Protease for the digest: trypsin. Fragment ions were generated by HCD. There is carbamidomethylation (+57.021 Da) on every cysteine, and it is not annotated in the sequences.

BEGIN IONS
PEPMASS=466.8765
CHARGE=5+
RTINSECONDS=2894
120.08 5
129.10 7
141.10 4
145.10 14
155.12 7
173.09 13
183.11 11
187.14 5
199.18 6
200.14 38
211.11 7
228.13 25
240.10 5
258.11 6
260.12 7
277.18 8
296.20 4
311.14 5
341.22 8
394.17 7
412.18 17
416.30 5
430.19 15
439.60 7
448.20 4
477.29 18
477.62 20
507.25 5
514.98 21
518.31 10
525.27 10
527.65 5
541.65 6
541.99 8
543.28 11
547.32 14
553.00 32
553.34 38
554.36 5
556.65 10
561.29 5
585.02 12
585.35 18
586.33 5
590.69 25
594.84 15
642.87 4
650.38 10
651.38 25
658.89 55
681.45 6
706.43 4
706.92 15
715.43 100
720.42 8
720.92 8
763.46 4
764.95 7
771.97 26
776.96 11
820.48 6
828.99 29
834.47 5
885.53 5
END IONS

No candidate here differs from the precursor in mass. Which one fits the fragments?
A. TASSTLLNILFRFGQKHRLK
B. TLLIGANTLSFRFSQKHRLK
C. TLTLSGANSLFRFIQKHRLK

Pick A, TASSTLLNILFRFGQKHRLK.

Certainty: confident, 99%
Annotation: y11(2+) at 715.43, y10(2+) at 658.89, y3-NH3(2+) at 200.14, y13(3+) 13C at 553.34, y13(3+) at 553.00, y13(2+) at 828.99, y12(2+) at 771.97, y14(3+) at 590.69, int LN at 228.13, y12(3+) at 514.98, y11(3+) 13C at 477.62, y9(2+) at 585.35, y11(3+) at 477.29, b5-H2O at 430.19, y11-NH3(2+) at 706.92, a2 at 145.10, b2 at 173.09, b6-H2O at 543.28, b12-H2O(2+) at 650.38, y4(2+) at 277.18, int LLN at 341.22, b3 at 260.12, y1-H2O at 129.10, y10(3+) at 439.60, y13-NH3(2+) at 820.48, y5 at 681.45, y14(2+) at 885.53, b6 at 561.29, Imm-F at 120.08, y3 at 416.30, b5 at 448.20, y12-NH3(2+) at 763.46